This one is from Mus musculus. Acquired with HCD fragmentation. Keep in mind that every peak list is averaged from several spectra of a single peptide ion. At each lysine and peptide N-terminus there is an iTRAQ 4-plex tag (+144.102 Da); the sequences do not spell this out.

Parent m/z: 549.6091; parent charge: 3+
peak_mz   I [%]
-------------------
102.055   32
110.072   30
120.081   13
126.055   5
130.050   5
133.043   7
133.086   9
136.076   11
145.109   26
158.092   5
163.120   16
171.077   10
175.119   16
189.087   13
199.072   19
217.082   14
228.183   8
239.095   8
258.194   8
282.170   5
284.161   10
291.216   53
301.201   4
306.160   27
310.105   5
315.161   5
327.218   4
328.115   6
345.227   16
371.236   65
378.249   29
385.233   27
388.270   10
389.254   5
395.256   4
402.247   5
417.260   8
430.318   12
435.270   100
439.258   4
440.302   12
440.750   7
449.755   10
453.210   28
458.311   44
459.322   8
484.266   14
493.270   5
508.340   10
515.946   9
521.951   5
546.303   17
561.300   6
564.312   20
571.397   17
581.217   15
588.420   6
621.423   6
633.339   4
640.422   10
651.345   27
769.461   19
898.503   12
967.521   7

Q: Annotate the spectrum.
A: 291.216 y1 +K, 378.249 y2 +S, 435.270 y3 +G, 564.312 y4 +E, 651.345 y5 +S, 258.194 b1 +L, 345.227 b2 +S, 458.311 b3 +I, 571.397 b4 +I, 417.260 y3-18, 546.303 y4-18, 633.339 y5-18, 327.218 b2-18, 440.302 b3-18, 640.422 b5-98, 769.461 b6-98, 898.503 b7-98, 430.318 a3, 189.087 ES-28 internal, 199.072 ES-18 internal, 217.082 ES internal, 102.055 Imm-E, 145.109 tag ion, 459.322 b3 M+1

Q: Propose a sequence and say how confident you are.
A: LSIIS[Phospho]EESEGSK - near certain, 99%

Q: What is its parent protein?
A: Interleukin-10 receptor subunit beta (Il10rb, Q61190), residues 295 to 306.

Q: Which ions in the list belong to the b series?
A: b1, b2, b3 and b4.

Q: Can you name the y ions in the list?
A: y1, y2, y3, y4 and y5.